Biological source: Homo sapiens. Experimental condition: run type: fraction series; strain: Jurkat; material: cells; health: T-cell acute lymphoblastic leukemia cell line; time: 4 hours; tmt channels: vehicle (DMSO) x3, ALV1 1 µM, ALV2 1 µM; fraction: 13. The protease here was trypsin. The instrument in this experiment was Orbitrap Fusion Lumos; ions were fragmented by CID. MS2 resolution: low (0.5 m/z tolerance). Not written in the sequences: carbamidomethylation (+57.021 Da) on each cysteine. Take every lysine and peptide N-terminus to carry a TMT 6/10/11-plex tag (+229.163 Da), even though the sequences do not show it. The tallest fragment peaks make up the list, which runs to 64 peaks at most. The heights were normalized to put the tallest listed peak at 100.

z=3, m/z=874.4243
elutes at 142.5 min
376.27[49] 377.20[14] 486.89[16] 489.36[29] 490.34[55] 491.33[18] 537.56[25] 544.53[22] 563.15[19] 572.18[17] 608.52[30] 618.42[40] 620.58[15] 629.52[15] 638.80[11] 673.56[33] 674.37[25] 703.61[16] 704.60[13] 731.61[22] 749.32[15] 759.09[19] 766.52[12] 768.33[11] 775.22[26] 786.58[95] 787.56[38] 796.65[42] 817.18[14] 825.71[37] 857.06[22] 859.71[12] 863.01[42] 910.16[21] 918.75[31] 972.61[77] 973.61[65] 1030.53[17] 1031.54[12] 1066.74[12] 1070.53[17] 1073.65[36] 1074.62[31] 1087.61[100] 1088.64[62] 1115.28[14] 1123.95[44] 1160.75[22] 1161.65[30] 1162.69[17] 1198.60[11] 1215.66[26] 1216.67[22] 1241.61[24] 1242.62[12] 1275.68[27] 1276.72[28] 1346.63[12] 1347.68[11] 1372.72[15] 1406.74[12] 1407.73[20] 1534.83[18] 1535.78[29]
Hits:
  DNLTLWTSDMQGD(-18.01)GEEQNK - 65%
  DNLTLWTSDMQGDGEE(-18.01)QNK - 10%
  DNLTLWTSDMQGDGE(-18.01)EQNK - 10%
These differ only in where the modification sits.
Peak labels for the first candidate:
y1 376.27
y1 isotope 377.20
y2 490.34
y2 isotope 491.33
y8++ or a3 544.53
y9++ 608.52
y3 618.42
b9-H2O++ 629.52
b4 or y10++ 673.56
y11++ 731.61
b11-H2O++ 759.09
y12++ 775.22
b5 786.58
b5 isotope 787.56
b12++ 796.65
y13++ 825.71
y14++ 918.75
b6 972.61
y7 1030.53
y7 isotope 1031.54
b17++ 1066.74
y8-NH3 1070.53
b7 1073.65
b7 isotope 1074.62
y8 1087.61
y8 isotope 1088.64
b18++ 1123.95
b8 1160.75
y9-NH3 1198.60
y9 1215.66
y9 isotope 1216.67
b9 1275.68
y10 1346.63
y10 isotope 1347.68
b10 1406.74
b11 1534.83